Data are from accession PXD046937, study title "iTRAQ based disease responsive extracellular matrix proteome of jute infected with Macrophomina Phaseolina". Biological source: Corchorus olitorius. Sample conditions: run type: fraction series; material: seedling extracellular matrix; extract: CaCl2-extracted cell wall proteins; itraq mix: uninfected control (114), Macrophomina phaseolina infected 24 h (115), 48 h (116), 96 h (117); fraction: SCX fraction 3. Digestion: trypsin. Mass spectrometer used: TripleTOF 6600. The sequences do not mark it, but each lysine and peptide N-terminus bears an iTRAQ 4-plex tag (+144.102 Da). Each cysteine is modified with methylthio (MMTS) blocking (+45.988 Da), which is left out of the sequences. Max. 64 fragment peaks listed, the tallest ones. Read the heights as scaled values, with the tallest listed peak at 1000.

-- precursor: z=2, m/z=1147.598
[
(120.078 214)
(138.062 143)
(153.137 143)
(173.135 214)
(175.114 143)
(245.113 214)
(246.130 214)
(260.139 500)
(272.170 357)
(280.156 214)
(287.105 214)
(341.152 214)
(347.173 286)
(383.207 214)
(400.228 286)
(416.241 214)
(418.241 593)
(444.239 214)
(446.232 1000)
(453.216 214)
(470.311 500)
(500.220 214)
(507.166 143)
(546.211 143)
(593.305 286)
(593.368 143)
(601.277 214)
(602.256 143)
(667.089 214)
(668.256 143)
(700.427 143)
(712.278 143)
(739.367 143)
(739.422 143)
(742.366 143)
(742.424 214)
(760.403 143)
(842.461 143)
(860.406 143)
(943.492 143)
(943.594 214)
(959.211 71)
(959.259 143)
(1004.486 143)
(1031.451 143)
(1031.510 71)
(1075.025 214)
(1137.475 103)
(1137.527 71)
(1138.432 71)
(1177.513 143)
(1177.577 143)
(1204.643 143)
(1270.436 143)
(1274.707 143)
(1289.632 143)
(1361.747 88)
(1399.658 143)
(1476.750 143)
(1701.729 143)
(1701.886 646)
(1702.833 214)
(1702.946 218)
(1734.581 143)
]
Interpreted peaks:
272.170  y2+
470.311  y4+
842.461  y8+
1274.707  y12+
1361.747  y13+
1701.886  y16+
260.139  b1+
347.173  b2+
446.232  b3+
593.305  b4+
418.241  a3+
120.078  F immonium
Sequence: DSVFPENSAFLTGVTDVVPR
Confidence: fairly high, 90%
Chemical formula: C100[13C]3H160N25[15N]O33
Monoisotopic mass: 2293.1712 Da
Explained intensity: 36%
From protein: glycerophosphodiester phosphodiesterase (COLO4_09755, A0A1R3KB24)
Measured neutral mass: 2293.181 Da